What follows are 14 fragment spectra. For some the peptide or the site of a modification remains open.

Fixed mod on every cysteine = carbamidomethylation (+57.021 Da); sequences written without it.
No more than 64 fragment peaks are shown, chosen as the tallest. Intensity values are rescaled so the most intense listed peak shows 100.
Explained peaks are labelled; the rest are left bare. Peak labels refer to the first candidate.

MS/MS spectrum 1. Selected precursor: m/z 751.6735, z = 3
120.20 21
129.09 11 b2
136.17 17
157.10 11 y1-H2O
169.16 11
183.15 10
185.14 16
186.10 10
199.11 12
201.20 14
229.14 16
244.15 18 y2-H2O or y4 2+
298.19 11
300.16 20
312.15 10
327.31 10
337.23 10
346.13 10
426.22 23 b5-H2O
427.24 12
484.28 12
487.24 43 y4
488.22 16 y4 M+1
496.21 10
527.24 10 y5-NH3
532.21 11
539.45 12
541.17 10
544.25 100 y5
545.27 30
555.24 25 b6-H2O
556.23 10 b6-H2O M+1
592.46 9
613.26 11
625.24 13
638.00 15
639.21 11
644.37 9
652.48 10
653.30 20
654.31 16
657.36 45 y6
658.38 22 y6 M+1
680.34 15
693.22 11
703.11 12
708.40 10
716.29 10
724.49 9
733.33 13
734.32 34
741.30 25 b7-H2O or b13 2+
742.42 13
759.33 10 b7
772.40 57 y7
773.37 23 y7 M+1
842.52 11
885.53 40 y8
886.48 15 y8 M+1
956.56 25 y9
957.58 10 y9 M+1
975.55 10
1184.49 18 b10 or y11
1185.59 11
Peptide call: AGSEVEWT(+79.97)EDLALDLGPQSR
Probability: 80%
Competing matches: AGS(+79.97)EVEWTEDLALDLGPQSR - 20%

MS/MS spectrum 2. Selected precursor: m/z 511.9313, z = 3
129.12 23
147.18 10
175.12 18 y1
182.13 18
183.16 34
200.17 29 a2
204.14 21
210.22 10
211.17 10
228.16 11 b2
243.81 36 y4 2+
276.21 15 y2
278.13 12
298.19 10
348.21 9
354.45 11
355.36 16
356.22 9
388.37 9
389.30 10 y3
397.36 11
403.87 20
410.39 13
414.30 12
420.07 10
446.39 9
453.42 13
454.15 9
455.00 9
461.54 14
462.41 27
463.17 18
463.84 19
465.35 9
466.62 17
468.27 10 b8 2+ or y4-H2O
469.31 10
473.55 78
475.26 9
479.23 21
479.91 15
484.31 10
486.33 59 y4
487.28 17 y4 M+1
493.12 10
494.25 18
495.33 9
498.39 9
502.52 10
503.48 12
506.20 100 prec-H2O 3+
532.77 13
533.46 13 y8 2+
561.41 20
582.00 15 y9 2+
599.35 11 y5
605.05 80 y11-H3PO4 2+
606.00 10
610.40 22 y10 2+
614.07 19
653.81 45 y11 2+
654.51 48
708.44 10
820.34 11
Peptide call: QVSGPERT(+79.97)IPITR
Probability: 99%
Matched intensity: 39%

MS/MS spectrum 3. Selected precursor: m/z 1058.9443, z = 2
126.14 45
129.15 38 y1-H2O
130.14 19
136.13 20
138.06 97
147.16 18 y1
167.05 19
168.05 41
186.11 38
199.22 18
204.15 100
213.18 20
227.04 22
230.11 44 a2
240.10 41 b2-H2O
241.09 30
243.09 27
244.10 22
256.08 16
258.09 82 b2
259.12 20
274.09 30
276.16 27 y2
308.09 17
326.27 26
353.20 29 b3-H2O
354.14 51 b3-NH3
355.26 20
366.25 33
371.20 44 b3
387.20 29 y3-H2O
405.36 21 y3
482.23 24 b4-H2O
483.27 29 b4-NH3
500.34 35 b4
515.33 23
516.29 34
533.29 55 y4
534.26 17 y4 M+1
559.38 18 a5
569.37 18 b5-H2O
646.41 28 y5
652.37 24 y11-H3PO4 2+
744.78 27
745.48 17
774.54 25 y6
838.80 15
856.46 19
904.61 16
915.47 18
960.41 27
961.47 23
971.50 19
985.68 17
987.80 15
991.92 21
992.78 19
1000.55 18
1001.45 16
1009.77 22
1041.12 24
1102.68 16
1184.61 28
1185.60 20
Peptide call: QEIESETTS(+79.97)EEQIQEEK
Probability: 35%
Competing matches: QEIESETT(+79.97)SEEQIQEEK - 35%; QEIESET(+79.97)TSEEQIQEEK - 15%; QEIES(+79.97)ETTSEEQIQEEK - 10%

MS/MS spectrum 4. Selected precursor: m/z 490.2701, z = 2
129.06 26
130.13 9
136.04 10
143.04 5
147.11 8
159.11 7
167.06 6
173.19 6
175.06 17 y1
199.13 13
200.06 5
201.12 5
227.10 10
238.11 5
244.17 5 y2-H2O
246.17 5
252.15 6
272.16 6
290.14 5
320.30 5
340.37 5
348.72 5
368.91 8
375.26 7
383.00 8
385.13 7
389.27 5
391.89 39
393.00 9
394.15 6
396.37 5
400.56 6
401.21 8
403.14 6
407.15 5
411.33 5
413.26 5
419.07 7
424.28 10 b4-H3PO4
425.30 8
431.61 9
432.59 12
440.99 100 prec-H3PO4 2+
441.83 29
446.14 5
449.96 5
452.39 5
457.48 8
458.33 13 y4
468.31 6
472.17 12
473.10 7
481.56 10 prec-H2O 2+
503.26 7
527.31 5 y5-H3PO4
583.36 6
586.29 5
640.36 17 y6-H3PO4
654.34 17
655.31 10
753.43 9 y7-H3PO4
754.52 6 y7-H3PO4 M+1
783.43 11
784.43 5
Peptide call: KLLS(+79.97)PVSR
Probability: 95%
Matched intensity: 30%

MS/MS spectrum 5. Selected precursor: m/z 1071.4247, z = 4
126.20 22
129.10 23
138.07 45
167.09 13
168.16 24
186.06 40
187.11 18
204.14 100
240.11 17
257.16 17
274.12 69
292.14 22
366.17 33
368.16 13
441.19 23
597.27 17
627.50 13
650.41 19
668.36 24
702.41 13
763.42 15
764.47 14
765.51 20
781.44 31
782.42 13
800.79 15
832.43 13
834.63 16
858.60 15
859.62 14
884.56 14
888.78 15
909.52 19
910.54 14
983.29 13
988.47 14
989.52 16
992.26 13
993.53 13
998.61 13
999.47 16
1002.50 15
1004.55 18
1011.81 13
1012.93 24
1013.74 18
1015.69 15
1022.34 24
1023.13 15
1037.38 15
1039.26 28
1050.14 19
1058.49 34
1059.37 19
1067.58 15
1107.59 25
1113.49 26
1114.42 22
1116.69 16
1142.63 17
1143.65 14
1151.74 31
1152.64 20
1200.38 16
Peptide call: no peptide assigned

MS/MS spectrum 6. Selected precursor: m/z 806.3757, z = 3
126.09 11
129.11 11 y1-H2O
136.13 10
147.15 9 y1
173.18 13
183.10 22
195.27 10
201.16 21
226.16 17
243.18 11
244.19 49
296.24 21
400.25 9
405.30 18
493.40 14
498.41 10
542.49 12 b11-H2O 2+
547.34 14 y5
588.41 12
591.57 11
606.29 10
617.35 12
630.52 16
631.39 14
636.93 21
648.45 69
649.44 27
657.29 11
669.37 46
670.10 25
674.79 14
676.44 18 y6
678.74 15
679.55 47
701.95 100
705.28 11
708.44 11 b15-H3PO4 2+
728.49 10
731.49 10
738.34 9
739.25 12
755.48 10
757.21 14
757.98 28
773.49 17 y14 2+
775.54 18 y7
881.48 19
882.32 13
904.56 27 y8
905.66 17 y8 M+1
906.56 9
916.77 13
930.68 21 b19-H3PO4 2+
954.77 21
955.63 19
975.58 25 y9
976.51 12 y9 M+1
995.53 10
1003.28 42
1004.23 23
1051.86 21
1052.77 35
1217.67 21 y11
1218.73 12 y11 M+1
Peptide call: S(+79.97)SGASSESVQTVNQAEVESLTVK
Probability: 35%
Competing matches: SSGASSES(+79.97)VQTVNQAEVESLTVK - 25%; SSGAS(+79.97)SESVQTVNQAEVESLTVK - 10%; SSGASS(+79.97)ESVQTVNQAEVESLTVK - 10%

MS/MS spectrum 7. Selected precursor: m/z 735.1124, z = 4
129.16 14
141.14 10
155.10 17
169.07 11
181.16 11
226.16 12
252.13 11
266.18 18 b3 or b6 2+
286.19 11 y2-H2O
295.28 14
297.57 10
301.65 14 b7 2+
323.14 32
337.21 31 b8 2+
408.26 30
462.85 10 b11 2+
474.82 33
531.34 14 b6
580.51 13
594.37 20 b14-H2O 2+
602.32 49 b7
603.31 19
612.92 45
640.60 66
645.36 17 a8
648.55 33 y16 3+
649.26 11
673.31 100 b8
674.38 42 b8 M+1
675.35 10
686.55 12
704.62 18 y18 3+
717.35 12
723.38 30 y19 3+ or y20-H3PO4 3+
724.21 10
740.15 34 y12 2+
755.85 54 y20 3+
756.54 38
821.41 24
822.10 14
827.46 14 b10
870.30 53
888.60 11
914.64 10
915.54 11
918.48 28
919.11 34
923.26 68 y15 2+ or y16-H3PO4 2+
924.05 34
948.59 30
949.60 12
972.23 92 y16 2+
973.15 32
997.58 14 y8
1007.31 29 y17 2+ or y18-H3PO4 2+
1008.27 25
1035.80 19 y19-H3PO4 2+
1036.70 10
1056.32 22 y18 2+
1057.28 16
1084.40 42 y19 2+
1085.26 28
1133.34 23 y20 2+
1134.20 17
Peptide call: GHAPPAAAPGPAPLSS(+79.97)PVREPPQLEEER
Probability: 80%
Competing matches: GHAPPAAAPGPAPLS(+79.97)SPVREPPQLEEER - 15%

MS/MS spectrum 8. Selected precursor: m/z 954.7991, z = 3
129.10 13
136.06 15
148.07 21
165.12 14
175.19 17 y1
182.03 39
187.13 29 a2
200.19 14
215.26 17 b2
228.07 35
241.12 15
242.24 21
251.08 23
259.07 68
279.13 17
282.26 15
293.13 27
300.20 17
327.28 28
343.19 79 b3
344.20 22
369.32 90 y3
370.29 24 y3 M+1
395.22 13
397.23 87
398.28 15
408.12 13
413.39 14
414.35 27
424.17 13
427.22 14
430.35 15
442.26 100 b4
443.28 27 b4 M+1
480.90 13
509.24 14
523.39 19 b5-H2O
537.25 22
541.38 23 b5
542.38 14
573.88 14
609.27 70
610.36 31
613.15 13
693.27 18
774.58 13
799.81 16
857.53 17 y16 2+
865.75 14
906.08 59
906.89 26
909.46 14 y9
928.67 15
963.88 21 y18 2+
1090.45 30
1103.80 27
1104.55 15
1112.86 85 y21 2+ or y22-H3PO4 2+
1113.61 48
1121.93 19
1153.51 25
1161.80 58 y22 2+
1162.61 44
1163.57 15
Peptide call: TLQVVPPSDPDPLLASWHGGTGTS(+79.97)PPR
Probability: 60%
Competing matches: TLQVVPPSDPDPLLASWHGGT(+79.97)GTSPPR - 15%; TLQVVPPSDPDPLLASWHGGTGT(+79.97)SPPR - 10%; TLQVVPPSDPDPLLAS(+79.97)WHGGTGTSPPR - 10%

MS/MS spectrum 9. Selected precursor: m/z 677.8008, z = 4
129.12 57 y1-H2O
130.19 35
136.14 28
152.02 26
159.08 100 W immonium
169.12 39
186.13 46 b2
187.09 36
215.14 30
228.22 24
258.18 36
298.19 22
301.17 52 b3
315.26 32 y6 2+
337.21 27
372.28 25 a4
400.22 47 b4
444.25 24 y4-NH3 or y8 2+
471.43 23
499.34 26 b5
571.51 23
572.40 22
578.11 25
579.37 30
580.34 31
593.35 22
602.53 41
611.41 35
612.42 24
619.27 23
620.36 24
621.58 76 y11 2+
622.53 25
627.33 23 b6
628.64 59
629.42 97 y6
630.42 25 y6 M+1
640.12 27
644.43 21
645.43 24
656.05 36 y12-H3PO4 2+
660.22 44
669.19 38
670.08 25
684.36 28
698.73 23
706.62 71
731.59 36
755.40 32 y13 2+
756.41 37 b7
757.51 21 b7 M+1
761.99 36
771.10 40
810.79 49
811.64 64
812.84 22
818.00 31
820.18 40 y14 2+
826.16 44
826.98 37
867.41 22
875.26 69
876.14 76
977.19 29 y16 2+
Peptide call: GQDVVQEWQETS(+79.97)PTREEPAGEQK
Probability: 90%
Competing matches: GQDVVQEWQET(+79.97)SPTREEPAGEQK - 5%
Matched intensity: 35%

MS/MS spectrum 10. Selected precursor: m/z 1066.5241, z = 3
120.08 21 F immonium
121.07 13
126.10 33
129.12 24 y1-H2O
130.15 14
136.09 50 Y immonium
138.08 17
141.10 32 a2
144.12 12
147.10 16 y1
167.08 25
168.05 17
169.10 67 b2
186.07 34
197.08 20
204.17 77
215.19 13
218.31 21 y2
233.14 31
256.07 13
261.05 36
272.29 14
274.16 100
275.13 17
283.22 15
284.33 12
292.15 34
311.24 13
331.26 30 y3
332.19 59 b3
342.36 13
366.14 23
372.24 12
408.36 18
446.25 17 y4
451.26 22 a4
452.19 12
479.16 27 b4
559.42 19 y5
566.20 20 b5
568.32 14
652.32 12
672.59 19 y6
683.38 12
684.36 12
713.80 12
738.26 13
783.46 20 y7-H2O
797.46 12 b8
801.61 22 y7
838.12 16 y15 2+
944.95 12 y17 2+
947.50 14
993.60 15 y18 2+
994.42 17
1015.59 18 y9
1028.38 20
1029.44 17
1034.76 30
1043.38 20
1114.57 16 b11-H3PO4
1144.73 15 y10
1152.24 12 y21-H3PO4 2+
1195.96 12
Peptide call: APYFSGSSTFS(+79.97)PTILSSDKETIEIIDLAK
Probability: 80%
Competing matches: APYFSGSST(+79.97)FSPTILSSDKETIEIIDLAK - 10%

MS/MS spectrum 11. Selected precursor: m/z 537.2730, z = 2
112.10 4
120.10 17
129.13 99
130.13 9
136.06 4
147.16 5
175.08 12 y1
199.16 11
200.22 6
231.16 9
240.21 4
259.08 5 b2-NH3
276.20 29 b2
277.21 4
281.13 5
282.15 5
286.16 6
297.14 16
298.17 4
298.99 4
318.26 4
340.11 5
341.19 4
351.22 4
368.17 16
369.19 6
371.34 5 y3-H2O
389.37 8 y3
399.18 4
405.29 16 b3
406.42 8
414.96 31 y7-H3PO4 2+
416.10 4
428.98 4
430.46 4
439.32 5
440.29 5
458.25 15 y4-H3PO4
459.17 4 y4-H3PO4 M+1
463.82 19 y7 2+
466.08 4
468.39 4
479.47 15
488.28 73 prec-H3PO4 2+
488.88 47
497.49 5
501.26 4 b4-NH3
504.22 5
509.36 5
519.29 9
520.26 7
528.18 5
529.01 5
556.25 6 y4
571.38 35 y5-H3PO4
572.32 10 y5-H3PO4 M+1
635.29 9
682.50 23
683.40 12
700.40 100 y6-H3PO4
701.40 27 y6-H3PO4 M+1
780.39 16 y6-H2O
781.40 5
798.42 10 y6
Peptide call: FKELS(+79.97)TLR
Probability: 85%
Competing matches: FKELST(+79.97)LR - 15%
Matched intensity: 49%

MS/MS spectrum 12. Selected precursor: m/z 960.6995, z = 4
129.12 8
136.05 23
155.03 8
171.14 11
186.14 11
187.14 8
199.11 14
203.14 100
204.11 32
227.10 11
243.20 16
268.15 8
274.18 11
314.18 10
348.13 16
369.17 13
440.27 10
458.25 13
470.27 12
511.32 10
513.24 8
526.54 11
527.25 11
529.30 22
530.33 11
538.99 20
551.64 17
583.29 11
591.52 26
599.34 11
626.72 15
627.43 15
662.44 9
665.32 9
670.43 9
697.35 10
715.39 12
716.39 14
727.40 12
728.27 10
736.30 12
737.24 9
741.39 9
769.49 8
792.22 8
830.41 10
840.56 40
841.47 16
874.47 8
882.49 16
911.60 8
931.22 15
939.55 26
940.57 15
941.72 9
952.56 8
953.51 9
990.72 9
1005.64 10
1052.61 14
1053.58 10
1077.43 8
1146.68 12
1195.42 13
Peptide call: not identified

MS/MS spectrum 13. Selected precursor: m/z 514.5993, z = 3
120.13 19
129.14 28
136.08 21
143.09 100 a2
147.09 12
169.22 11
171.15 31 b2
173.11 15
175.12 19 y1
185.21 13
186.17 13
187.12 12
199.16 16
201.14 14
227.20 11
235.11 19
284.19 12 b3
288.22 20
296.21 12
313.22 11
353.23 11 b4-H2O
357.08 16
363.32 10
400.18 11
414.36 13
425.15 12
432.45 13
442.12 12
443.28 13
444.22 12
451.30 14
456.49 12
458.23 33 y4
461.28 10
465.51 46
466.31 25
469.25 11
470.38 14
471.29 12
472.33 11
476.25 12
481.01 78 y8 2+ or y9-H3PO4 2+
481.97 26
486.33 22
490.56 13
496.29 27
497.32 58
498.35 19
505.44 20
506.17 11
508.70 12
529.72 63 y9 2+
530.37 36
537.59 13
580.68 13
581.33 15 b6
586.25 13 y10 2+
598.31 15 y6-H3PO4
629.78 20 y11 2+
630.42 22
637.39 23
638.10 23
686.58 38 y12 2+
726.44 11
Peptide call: GILSLPHQAS(+79.97)PVSR
Probability: 99%
Matched intensity: 34%

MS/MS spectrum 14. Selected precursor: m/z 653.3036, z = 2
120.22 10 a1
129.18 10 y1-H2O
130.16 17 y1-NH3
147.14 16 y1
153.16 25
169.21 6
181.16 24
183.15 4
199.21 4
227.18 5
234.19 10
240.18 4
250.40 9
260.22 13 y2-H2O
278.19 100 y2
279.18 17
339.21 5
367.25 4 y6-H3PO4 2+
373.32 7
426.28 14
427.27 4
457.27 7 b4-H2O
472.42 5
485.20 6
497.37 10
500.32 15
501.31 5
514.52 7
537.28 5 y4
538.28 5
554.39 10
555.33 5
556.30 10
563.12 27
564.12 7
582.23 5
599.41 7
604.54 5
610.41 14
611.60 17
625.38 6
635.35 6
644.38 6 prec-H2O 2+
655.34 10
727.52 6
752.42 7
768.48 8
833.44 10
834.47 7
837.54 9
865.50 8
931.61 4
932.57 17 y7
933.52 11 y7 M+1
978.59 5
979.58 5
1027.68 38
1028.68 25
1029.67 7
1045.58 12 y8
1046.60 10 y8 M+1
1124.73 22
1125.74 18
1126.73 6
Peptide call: M(+15.99)LITT(+79.97)LQMMK
Probability: 50%
Competing matches: M(+15.99)LIT(+79.97)TLQMMK - 45%

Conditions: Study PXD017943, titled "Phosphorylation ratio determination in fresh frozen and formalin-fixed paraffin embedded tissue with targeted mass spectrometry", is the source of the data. The sample comes from Homo sapiens. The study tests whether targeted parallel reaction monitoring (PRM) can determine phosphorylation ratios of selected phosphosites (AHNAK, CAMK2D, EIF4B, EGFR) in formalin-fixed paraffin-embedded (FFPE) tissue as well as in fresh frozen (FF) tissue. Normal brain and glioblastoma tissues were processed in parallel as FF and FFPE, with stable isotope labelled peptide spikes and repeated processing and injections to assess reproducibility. The data come from Orbitrap Fusion Lumos. Low-resolution MS/MS; allow 0.5 m/z on fragment masses.